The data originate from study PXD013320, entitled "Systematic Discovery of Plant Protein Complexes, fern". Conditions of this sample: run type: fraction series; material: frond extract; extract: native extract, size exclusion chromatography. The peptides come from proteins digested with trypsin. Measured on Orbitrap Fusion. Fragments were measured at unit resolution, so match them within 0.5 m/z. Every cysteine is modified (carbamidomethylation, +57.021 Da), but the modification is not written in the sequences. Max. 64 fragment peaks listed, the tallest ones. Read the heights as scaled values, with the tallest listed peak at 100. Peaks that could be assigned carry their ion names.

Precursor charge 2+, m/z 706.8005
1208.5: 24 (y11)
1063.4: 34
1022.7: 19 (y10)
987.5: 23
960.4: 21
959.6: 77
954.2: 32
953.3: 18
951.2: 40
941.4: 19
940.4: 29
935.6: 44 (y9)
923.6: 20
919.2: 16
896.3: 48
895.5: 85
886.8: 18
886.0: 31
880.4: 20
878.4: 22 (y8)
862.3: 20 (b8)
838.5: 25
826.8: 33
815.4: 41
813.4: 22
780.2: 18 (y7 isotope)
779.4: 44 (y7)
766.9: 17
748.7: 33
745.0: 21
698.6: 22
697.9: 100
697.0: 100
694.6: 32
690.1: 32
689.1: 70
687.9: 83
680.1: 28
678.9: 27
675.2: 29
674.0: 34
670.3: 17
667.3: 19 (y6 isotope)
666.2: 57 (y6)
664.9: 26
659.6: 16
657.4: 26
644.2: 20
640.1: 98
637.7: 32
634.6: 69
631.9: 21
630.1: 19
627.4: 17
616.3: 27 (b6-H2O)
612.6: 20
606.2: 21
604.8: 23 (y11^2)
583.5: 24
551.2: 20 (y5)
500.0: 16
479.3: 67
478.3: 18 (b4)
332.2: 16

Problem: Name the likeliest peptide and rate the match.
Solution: GM(ox)WSGVLDGM(ox)DGR
Confidence: 99%

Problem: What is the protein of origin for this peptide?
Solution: Protein LOW PSII ACCUMULATION 1, chloroplastic (KP509_32G001900, A0A8T2QQU8), residues 421 to 433.

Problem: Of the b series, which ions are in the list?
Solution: b4 and b8.